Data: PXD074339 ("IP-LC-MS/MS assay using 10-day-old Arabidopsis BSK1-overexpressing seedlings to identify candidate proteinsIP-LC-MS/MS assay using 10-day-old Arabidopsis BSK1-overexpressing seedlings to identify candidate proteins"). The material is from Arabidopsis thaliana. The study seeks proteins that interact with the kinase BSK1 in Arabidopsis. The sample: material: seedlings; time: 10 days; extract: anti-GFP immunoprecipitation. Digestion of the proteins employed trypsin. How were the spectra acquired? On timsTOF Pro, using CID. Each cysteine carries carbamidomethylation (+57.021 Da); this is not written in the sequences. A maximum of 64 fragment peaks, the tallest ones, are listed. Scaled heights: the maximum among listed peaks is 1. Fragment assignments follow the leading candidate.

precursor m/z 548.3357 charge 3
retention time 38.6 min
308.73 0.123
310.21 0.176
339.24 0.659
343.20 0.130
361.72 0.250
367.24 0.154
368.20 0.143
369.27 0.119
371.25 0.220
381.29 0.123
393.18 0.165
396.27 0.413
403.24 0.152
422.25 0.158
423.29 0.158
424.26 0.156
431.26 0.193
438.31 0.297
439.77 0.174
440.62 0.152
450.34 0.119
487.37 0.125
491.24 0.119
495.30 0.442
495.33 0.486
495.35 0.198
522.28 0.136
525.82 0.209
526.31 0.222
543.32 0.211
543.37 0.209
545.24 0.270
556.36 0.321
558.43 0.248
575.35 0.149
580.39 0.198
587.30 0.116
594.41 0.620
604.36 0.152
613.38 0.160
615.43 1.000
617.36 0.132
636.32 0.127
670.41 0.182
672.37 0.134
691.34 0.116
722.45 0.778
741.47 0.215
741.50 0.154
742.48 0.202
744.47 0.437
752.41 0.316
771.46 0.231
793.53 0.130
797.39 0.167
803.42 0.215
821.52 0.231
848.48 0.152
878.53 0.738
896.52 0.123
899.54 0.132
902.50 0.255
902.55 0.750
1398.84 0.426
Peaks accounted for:
ion	m/z
int GPLV	367.24
b7++	371.25
b4	396.27
y4	487.37
b5	495.33
b11++	543.32
b6	594.41
int PLVVFG	613.38
y6	615.43
b7	741.47
y7	744.47
b9	899.54
y9	902.55
Leading candidate: KGPLVVFGTEGAKIVK
Probability correct: 0.90
Calculated mass: 1641.9818 Da; Cleavages seen: 8 of 15; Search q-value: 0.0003; Neutral mass: 1641.985 Da; Order taken from the database: K1-L4, G8-T9, K13-K16